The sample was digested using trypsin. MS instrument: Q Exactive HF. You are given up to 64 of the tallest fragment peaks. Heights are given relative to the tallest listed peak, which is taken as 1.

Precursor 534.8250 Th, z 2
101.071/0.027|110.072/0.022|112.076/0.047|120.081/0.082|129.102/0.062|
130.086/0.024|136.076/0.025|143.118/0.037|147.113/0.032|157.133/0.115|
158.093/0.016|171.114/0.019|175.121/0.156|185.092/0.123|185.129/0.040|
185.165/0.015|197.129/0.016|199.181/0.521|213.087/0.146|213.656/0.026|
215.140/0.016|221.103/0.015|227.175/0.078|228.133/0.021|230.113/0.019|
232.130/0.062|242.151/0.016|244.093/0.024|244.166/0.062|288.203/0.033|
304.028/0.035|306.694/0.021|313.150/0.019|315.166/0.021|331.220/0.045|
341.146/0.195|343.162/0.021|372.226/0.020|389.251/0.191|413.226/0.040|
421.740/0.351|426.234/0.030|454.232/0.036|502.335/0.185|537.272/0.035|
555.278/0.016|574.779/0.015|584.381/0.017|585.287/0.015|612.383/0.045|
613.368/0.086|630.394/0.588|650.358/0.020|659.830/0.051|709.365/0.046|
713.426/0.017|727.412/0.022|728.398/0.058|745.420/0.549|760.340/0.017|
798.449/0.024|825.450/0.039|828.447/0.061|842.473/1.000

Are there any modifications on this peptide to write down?
No.

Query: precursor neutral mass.
The calculation (m/z − 1.00728) × 2 returns 1067.635 Da.

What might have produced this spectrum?
LIPDQITIR (confident, 99%)

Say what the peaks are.
842.473 [y7]; 630.394 [y5]; 745.420 [y6]; 199.181 [a2]; 421.740 [y7(2+)]; 341.146 [int. PDQ]; 389.251 [y3]; 502.335 [y4]; 175.121 [y1]; 213.087 [int. PD]; 185.092 [int. PD-CO]; 613.368 [y5-NH3]; 227.175 [b2]; 728.398 [y6-NH3]; 612.383 [y5-H2O]; 413.226 [y7-NH3(2+)]; 825.450 [y7-NH3]; 454.232 [int. IPDQ]; 288.203 [y2]; 101.071 [imm(Q)]; 244.093 [int. DQ]; 727.412 [y6-H2O]; 306.694 [y5-H2O(2+)]; 372.226 [y3-NH3]; 197.129 [int. IT-H2O]; 242.151 [int. QI]; 215.140 [int. IT]; 158.093 [y1-NH3]; 555.278 [int. PDQIT]

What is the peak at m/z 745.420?
The peak at m/z 745.420 belongs to y6, i.e. the last 6 residues (DQITIR), charge 1+.

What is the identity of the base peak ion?
Ion y7 is the peak at m/z 842.473: the last 7 residues (PDQITIR), charge 1+.

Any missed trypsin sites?
Zero missed sites.